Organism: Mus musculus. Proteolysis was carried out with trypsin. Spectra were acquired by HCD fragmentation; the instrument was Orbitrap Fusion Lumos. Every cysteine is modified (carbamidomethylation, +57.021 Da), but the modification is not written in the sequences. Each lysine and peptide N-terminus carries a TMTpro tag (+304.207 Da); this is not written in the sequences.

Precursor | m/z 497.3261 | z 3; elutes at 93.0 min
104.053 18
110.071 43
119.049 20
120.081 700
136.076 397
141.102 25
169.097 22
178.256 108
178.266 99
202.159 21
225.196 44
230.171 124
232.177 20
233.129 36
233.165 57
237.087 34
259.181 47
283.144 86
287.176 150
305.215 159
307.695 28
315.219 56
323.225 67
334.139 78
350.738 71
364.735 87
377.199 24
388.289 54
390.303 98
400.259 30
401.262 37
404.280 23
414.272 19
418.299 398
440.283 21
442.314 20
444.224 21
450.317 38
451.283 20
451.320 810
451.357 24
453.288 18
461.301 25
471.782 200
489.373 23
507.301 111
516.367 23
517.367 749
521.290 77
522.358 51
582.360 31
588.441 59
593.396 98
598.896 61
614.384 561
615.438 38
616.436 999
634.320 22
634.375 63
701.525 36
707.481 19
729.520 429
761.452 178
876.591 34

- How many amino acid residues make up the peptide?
  7 residues long.

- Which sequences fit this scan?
  IVVLFYK
Assignment confidence: very high

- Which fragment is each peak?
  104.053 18 unknown
110.071 43 unknown
119.049 20 unknown
120.081 700 imm. F
136.076 397 imm. Y
141.102 25 unknown
169.097 22 unknown
178.256 108 unknown
178.266 99 unknown
202.159 21 unknown
225.196 44 unknown
230.171 124 unknown
232.177 20 unknown
233.129 36 unknown
233.165 57 unknown
237.087 34 unknown
259.181 47 unknown
283.144 86 unknown
287.176 150 unknown
305.215 159 cleaved tag
307.695 28 y2^2
315.219 56 unknown
323.225 67 unknown
334.139 78 unknown
350.738 71 unknown
364.735 87 unknown
377.199 24 unknown
388.289 54 unknown
390.303 98 a1
400.259 30 unknown
401.262 37 unknown
404.280 23 unknown
414.272 19 unknown
418.299 398 b1
440.283 21 unknown
442.314 20 unknown
444.224 21 unknown
450.317 38 unknown
451.283 20 unknown
451.320 810 y1
451.357 24 unknown
453.288 18 unknown
461.301 25 unknown
471.782 200 unknown
489.373 23 a2
507.301 111 unknown
516.367 23 unknown
517.367 749 b2
521.290 77 unknown
522.358 51 unknown
582.360 31 unknown
588.441 59 a3
593.396 98 unknown
598.896 61 unknown
614.384 561 y2
615.438 38 unknown
616.436 999 b3
634.320 22 unknown
634.375 63 unknown
701.525 36 a4
707.481 19 unknown
729.520 429 b4
761.452 178 y3
876.591 34 b5

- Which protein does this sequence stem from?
  eIF5-mimic protein 1 (Bzw2, Q91VK1), residues 363 to 369; it is shared, with other genes numbering 1.

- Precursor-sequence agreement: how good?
  The calculated m/z equals 497.3261; accordingly, the error equals 0.0 ppm.

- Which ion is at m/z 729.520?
  The peak at m/z 729.520 is b4: the first 4 residues (IVVL), charge 1+.